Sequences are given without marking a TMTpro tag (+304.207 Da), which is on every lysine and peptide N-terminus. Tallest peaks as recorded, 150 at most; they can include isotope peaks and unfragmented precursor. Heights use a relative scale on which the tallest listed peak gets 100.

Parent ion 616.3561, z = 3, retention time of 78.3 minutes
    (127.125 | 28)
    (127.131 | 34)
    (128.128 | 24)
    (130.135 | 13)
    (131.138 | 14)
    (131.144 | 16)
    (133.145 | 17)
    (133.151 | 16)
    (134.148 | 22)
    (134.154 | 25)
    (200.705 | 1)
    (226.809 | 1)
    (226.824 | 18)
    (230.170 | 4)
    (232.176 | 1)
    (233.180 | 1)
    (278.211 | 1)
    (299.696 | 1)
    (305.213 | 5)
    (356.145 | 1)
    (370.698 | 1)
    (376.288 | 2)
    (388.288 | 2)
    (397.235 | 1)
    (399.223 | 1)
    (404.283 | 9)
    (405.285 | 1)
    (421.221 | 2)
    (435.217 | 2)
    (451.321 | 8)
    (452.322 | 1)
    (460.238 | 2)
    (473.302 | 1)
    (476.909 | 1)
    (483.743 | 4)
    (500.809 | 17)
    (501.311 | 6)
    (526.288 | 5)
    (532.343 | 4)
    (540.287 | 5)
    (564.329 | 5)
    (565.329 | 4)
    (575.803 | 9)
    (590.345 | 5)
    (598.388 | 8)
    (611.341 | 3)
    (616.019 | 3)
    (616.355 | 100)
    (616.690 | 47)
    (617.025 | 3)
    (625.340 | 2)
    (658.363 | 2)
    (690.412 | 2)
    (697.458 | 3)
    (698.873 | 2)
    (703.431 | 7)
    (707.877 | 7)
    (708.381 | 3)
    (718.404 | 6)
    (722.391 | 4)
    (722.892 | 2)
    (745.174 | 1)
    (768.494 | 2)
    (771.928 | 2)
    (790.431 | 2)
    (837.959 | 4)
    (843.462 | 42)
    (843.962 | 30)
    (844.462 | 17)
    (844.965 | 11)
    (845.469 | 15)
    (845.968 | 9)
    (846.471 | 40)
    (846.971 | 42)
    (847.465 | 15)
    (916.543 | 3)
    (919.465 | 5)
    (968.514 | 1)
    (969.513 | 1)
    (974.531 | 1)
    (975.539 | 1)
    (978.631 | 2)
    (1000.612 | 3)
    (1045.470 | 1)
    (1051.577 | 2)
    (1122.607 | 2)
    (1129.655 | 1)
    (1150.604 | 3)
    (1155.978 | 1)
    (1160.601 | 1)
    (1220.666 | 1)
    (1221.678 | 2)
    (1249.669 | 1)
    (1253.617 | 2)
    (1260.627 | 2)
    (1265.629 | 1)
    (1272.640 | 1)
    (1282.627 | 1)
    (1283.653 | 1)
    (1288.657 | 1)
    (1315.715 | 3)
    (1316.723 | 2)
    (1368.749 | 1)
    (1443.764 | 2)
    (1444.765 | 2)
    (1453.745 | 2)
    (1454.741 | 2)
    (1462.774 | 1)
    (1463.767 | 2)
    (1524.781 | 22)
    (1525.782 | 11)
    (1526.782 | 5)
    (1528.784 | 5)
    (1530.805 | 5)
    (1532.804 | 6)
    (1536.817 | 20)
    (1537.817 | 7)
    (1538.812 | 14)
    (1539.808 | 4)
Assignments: 451.321 [y1+ +K], 598.388 [y2+ +F], 299.696 [y2++], 697.458 [y3+ +V], 768.494 [y4+ +A], 978.631 [y6+ +PL], 1129.655 [y7+ +E[+21.9819]], 1315.715 [y9+ +GE], 658.363 [y9++], 1443.764 [y10+ +Q], 722.391 [y10++], 404.283 [b1+ +V], 532.343 [b2+ +Q], 718.404 [b4+ +GE], 1150.604 [b8+], 1249.669 [b9+ +V], 376.288 [a1+], 690.412 [a4+], 1122.607 [a8+], 1221.678 [a9+], 616.355 [p+++], 305.213 [whole tag], 127.125 [tag reporter], 127.131 [tag reporter], 128.128 [tag reporter], 130.135 [tag reporter], 131.138 [tag reporter], 131.144 [tag reporter], 133.145 [tag reporter], 133.151 [tag reporter], 134.148 [tag reporter], 134.154 [tag reporter], 405.285 [b1+ M+1], 452.322 [y1+ M+1], 616.690 [p+++ M+1], 617.025 [p+++ M+2], 722.892 [y10++ M+1], 1316.723 [y9+ M+1], 1444.765 [y10+ M+1]
Peptide call: VQGEEPLAVFK with a sodium ion in place of a proton (+21.982 Da); the site is not settled
P(correct): 0.90
Protein match: Small ribosomal subunit protein uS7 (rpsG, Q6MJ12)
Location: 54-64
Protein's organism: Bdellovibrio bacteriovorus
Precursor neutral mass: 1846.046 Da

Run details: enzyme=trypsin. Measured on Orbitrap Fusion Lumos.